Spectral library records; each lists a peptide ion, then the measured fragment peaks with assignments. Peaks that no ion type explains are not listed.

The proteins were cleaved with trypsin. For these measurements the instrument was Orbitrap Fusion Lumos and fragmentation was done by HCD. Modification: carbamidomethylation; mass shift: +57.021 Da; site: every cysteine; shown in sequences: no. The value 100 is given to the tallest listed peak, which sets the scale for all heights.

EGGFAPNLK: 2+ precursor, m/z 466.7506
102.056:4% (a1);120.082:100% (immonium F);129.103:36% (y1-H2O);130.088:17% (y1-NH3);147.114:35% (y1)
159.077:7% (a2);169.062:17% (b2-H2O);242.188:5% (y2-H2O);260.199:25% (y2);283.142:8% (internal APN)
325.191:19% (internal PNL);357.217:6% (y3-NH3);373.156:14% (b4-H2O);374.240:12% (y3);396.227:8% (internal APNL)
454.268:7% (y4-NH3);471.296:90% (y4);542.335:58% (y5);689.408:5% (y6);746.424:19% (y7)
803.453:8% (y8)
Assignment confidence: 99%